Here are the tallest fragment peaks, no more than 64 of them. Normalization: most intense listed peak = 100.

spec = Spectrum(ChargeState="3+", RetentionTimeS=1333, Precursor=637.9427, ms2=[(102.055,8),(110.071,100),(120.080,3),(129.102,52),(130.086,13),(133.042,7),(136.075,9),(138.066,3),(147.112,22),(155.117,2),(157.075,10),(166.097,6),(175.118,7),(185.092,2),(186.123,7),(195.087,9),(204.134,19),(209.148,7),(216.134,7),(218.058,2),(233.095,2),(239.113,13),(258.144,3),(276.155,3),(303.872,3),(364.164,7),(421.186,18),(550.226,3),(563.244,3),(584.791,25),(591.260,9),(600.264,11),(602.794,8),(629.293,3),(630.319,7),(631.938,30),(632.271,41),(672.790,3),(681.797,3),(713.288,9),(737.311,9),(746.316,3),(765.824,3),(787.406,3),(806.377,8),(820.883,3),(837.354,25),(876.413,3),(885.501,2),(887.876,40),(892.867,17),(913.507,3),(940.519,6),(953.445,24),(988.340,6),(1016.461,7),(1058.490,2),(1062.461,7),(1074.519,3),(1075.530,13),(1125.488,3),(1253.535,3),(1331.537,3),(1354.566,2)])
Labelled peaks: 102.06 [imm(E)], 110.07 [imm(H)], 120.08 [imm(F)], 129.10 [y1-H2O], 130.09 [y1-NH3], 133.04 [imm(C(cam))], 136.08 [imm(Y)], 147.11 [y1], 186.12 [y2-H2O], 204.13 [y2], 218.06 [int. GC[Carbamidomethyl]], 239.11 [b2], 364.16 [y3], 421.19 [y4], 550.23 [y5], 591.26 [b10-H2O++], 600.26 [b10++], 631.94 [precursor-H2O+++], 632.27 [precursor-NH3+++], 672.79 [b11-H2O++], 681.80 [b11++], 713.29 [y6], 737.31 [b12-H2O++], 746.32 [b12++], 765.82 [b13-H2O++], 837.35 [y14++], 887.88 [y15++], 988.34 [y8], 1331.54 [y11]
Peptide call: HTGERPFVC[Carbamidomethyl]DYEGC[Carbamidomethyl]GK (99%)
Modifications: carbamidomethylation on C9 and carbamidomethylation on C14 | Formula: C80H118N24O27S2 | Calculated monoisotopic mass: 1910.8040 Da | Mass error: +1.2 ppm | Explained intensity: 69%

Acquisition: The origin of the sample is Homo sapiens. Sample details: material: right atrium biopsy; clinical group: mitral valve regurgitation; fraction: 9. The protease here was trypsin. The peptide ions were fragmented by HCD; the mass spectrometer was Q Exactive.